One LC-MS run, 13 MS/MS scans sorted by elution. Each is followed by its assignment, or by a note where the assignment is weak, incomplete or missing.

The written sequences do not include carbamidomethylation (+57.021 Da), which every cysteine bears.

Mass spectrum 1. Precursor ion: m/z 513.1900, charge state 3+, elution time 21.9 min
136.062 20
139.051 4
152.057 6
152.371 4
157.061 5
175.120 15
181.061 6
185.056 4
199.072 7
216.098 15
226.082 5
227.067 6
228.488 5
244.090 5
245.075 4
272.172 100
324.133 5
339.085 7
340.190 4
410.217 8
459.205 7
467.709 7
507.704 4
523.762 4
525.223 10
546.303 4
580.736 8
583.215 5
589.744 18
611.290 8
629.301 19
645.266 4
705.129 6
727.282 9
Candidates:
- NEEDEGHSNSS[+79.9663]PR: likely
- NEEDEGHSNS[+79.9663]SPR: unlikely
Too few site-determining ions to place the modification firmly.
From protein: Heterogeneous nuclear ribonucleoprotein D0 (HNRNPD, Q14103)
Marked peaks (top candidate):
mz,ion
272.172,y2
629.301,y6-H3PO4
216.098,a2
175.120,y1
727.282,y6
227.067,b2-NH3
226.082,b2-H2O
583.215,y10^2
244.090,b2
245.075,ED internal

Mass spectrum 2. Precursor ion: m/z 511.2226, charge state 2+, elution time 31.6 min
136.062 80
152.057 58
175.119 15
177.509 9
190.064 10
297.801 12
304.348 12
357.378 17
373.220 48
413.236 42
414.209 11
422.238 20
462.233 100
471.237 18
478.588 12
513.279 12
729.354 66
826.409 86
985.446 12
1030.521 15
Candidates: no confident match

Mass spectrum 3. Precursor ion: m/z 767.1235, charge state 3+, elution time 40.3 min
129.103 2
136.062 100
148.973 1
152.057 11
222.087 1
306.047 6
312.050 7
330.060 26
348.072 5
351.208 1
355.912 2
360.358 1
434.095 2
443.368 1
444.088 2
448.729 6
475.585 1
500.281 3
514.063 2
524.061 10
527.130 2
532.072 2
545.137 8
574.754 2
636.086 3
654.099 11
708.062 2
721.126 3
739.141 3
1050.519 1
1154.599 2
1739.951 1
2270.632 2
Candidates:
- KMSIPLLLPLPPSLPLLWDR: unlikely
Marked peaks:
mz,ion
500.281,y8^2

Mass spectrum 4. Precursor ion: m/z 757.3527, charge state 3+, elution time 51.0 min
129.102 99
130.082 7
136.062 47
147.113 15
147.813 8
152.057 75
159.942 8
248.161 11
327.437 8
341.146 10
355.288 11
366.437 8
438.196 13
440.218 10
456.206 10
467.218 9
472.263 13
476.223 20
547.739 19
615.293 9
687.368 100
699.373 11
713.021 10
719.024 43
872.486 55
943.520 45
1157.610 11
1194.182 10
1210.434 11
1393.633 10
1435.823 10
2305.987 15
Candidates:
- ESKEEETS[+79.9663]IDVAGKPNEVTK: unlikely
- ES[+79.9663]KEEETSIDVAGKPNEVTK: unlikely
- ESKEEET[+79.9663]SIDVAGKPNEVTK: unlikely
Too few site-determining ions to place the modification firmly.
From protein: Monocarboxylate transporter 1 (SLC16A1, P53985)
Marked peaks (top candidate):
mz,ion
687.368,y6
129.102,y1-H2O
872.486,y8
943.520,y9
147.113,y1
472.263,y9^2
1210.434,b10-H2O
248.161,y2
1157.610,y11
341.146,PNE internal
456.206,b4-H2O

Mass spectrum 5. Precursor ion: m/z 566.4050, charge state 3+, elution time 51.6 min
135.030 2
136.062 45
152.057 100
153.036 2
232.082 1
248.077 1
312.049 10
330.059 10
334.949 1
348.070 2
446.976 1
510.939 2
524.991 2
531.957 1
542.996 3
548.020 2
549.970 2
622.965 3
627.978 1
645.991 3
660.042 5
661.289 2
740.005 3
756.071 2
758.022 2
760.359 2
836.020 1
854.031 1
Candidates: unidentified

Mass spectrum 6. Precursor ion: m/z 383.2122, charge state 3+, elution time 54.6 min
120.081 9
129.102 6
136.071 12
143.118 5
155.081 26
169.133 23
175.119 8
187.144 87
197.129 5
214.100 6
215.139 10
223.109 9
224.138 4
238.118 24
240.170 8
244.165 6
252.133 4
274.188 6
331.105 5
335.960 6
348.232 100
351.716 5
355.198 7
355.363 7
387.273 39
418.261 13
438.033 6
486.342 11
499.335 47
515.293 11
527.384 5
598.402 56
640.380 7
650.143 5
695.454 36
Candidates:
- TIS[+79.9663]APVVRPK: confident
Intensity explained: 60%
From protein: Protein Mdm4 (MDM4, O15151)
Marked peaks:
mz,ion
348.232,y6^2
187.144,a2
598.402,y5
499.335,y4
695.454,y6
418.261,y8-H3PO4^2
215.139,b2
355.198,b4-H3PO4
244.165,y2
129.102,y1-H2O
197.129,b2-H2O

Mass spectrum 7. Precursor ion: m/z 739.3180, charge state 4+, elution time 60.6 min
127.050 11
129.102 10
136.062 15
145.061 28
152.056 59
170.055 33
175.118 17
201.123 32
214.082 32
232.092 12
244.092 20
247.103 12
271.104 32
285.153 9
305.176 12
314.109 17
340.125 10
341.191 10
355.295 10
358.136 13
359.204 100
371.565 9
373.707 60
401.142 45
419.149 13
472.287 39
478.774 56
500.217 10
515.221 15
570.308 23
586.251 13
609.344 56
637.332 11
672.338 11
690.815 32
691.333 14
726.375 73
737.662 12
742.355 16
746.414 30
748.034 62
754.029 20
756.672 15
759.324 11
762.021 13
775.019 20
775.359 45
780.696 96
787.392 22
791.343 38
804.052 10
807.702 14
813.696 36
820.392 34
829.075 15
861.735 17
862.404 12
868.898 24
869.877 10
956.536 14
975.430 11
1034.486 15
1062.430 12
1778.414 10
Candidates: unassigned

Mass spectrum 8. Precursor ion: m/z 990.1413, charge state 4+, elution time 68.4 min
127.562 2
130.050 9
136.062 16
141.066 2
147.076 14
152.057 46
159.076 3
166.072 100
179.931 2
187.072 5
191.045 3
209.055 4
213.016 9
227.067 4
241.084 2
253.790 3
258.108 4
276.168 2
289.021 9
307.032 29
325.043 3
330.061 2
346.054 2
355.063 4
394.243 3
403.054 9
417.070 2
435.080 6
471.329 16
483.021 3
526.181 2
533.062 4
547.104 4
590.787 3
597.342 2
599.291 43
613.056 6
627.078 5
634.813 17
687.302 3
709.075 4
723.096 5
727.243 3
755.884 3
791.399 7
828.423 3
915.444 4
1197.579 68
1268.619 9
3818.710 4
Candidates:
- GEEDS[+79.9663]ENESTHSGNNAVS[+79.9663]ENEAELAPNASNHMAVTR: unlikely
- GEEDSENES[+79.9663]THSGNNAVS[+79.9663]ENEAELAPNASNHMAVTR: unlikely
- GEEDSENESTHS[+79.9663]GNNAVS[+79.9663]ENEAELAPNASNHMAVTR: unlikely
- GEEDS[+79.9663]ENESTHS[+79.9663]GNNAVSENEAELAPNASNHMAVTR: unlikely
Too few site-determining ions to place the modification firmly.
Marked peaks (top candidate):
mz,ion
1197.579,y11
599.291,y11^2
634.813,y12^2
1268.619,y12
791.399,y15^2
187.072,b2
915.444,y8
159.076,a2
755.884,y14^2
590.787,y11-NH3^2
828.423,y7
276.168,y2

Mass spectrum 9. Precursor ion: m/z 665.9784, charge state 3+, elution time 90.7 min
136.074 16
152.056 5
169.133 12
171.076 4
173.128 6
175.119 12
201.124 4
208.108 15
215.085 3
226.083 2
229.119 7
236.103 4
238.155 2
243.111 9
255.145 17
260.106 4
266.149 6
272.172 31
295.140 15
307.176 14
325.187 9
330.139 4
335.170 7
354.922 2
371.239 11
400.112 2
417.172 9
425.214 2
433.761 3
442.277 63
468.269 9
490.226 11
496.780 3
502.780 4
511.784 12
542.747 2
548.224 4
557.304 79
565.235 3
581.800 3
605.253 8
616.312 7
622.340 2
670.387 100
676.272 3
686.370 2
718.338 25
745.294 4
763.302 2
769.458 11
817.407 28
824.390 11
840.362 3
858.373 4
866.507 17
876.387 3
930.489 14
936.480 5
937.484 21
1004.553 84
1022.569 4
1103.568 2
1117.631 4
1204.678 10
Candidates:
- AGMSSNQSISS[+79.9663]PVLDAVPR: probable
Intensity explained: 52%
From protein: Serine/arginine repetitive matrix protein 2 (SRRM2, Q9UQ35)
Marked peaks:
mz,ion
670.387,y6
557.304,y5
442.277,y4
272.172,y2
255.145,y2-NH3
866.507,y8
175.119,y1
511.784,y10-H3PO4^2
769.458,y7
371.239,y3
417.172,SSNQ internal
468.269,y9-H3PO4^2
229.119,LD internal
173.128,SI-CO internal
745.294,b8-H2O
1022.569,y10-H3PO4
201.124,SI internal
858.373,b9-H2O
330.139,SNQ internal
260.106,b3
676.272,b7
876.387,b9
433.761,y8^2
763.302,b8

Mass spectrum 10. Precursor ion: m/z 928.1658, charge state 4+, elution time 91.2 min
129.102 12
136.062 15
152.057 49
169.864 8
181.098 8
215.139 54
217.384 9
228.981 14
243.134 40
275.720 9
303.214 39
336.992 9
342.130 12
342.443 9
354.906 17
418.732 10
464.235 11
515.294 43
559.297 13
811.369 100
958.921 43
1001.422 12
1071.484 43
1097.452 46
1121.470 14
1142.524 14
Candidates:
- IEEDNLTYQHLLPES[+79.9663]PEPSASHALSDYETSEK: possible
- IEEDNLTY[+79.9663]QHLLPESPEPSASHALSDYETSEK: unlikely
Too few site-determining ions to place the modification firmly.
Marked peaks (top candidate):
mz,ion
811.369,y15^2
215.139,a2
1071.484,y9
958.921,y18-H3PO4^2
243.134,b2
1142.524,y10
129.102,y1-H2O
464.235,y4

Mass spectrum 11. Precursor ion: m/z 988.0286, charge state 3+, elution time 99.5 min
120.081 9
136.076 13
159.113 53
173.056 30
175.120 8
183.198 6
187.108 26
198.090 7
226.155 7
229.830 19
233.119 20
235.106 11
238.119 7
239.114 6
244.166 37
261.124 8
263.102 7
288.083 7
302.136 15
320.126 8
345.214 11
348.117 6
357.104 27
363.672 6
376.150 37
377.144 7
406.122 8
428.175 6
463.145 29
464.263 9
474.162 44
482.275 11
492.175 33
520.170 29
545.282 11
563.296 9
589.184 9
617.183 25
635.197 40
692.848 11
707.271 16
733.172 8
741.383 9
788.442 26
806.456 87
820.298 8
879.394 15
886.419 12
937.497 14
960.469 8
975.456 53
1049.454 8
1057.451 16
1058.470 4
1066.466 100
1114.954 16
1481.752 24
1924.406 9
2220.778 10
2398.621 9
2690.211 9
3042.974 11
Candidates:
- DGDS[+79.9663]YDPYDFS[+79.9663]DTEEEMPQVHTPK: possible
- DGDS[+79.9663]YDPYDFSDT[+79.9663]EEEMPQVHTPK: unlikely
Too few site-determining ions to place the modification firmly.
From protein: DNA replication licensing factor MCM3 (MCM3, P25205)
Marked peaks (top candidate):
mz,ion
1066.466,y18-H3PO4^2
806.456,y7
635.197,b6-H3PO4
244.166,y2
376.150,YDP internal
173.056,b2
520.170,b5-H3PO4
357.104,b4-H3PO4
788.442,y7-H2O
937.497,y8
136.076,imm Y
482.275,y4
345.214,y3
235.106,DF-CO internal
120.081,imm F
464.263,y4-H2O
563.296,PQVHT internal
733.172,b6
261.124,PY internal
263.102,DF internal
288.083,b3
226.155,y2-H2O
239.114,HT internal

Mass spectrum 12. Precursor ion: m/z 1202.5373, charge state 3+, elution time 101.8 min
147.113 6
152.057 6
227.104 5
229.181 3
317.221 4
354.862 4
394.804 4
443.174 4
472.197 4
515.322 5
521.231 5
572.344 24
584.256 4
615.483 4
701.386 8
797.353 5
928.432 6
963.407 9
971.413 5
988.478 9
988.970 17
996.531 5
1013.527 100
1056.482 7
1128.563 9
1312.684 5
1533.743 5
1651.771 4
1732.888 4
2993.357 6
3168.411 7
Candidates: none found

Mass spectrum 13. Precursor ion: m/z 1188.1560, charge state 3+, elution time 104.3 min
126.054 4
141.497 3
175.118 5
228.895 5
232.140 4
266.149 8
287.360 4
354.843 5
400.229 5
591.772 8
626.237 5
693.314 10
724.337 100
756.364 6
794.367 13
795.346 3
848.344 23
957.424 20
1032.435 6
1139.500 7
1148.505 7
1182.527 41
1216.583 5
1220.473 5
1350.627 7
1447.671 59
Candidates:
- [-17.0265]-QASTGSELCS[+79.9663]PSPGSGSFGEEPPAPQYTGPFCGR: unlikely
- [-17.0265]-QASTGSELCSPS[+79.9663]PGSGSFGEEPPAPQYTGPFCGR: unlikely
Too few site-determining ions to place the modification firmly.
Marked peaks (top candidate):
mz,ion
724.337,y13^2
1447.671,y13
1182.527,y10
957.424,y8
794.367,y7
693.314,y6
591.772,y10^2
266.149,PPA internal
1350.627,y12
1139.500,y22-NH3^2
626.237,b7-H2O
175.118,y1
232.140,y2

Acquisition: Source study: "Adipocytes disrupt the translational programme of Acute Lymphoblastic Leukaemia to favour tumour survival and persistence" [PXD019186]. The sample under study is from Homo sapiens. The study asks how bone marrow adipocytes change the signalling of acute lymphoblastic leukaemia cells. Nalm-6 cells were co-cultured with 3T3-L1 adipocytes or pre-adipocytes for 24 or 72 h, then profiled by label-free phosphoproteomics. There were two biological replicates per condition, each injected twice. Conditions of this sample: strain: Nalm-6; material: leukaemia cells isolated from co-culture; health: acute lymphoblastic leukaemia; medium: RPMI 1640 with 10% FBS; extract: phosphopeptides (TiO2 enrichment). Protease used: trypsin. Mass spectrometer: Q Exactive.